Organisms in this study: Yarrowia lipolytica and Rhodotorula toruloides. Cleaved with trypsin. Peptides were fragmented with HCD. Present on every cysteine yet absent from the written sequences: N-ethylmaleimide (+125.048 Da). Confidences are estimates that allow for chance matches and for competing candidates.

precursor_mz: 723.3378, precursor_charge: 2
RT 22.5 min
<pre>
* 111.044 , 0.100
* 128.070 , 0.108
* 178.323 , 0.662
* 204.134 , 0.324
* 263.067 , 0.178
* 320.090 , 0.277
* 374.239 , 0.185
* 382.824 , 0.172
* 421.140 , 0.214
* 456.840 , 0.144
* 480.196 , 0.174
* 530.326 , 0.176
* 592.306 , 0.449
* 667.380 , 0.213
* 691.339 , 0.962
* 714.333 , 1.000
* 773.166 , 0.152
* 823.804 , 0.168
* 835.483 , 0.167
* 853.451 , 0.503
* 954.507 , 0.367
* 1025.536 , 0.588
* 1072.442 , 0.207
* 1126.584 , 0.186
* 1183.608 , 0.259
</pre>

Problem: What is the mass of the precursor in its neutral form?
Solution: With 1.00728 as the proton mass, (m/z − 1.00728) × 2 = 1444.661 Da.

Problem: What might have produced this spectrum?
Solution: {"M[Oxidation]DGTATGEHGVGIGK": "99%"}

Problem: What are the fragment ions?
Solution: y2 204.134, b2 263.067, b3 320.090, y4 374.239, b4 421.140, y6 530.326, y13^2 592.306, y7 667.380, parent-CH4SO^2 691.339, parent-H2O^2 714.333, y9 853.451, y10 954.507, y11 1025.536, b11 1072.442, y12 1126.584, y13 1183.608

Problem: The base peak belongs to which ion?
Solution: The peak at m/z 714.333 is the ion parent-H2O^2, which here means the whole peptide after loss of water.

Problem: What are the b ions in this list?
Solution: b2, b3, b4 and b11.

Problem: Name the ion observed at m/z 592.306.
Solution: m/z 592.306 is assigned as y13^2, that is, the last 13 residues (GTATGEHGVGIGK), charge 2+.